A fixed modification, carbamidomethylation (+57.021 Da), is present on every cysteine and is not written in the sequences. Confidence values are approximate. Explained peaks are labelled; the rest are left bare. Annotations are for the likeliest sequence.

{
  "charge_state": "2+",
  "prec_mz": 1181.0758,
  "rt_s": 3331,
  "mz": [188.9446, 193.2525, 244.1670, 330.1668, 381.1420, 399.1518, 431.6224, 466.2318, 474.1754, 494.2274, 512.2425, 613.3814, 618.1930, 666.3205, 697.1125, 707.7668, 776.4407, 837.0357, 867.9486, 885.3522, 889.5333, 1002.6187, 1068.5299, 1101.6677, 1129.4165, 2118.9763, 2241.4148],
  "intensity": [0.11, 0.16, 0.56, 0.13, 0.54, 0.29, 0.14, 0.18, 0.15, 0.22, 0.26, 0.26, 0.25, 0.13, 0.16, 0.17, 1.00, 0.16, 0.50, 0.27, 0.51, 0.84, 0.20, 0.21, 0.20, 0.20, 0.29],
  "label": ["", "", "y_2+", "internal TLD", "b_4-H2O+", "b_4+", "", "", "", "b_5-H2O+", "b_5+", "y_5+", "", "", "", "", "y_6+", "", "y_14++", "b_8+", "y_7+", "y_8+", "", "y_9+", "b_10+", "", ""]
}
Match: [Gln->pyro-Glu]-QDATLDEEEDMVIIYNRVPK
Conf.: almost certain, 99%
Other possibilities: none
Modified residues: cyclisation to pyroglutamate on the N-terminus
Chemical formula: C102H161N25O37S
Calculated mass: 2360.1206 Da
Precursor error: +7.0 ppm
Backbone bonds with an ion: 11 of 19
From protein: Heparan sulfate 2-O-sulfotransferase 1 (HS2ST1, Q7LGA3)
Protein positions: 64-83
Organism: Homo sapiens
Neutral mass: 2360.137 Da
Order taken from the database: Q1-T4, E9-D10, N16-V18, P19-K20

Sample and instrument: The sample under study is from Homo sapiens. The proteins underwent trypsin digestion. Fragmentation was carried out by HCD.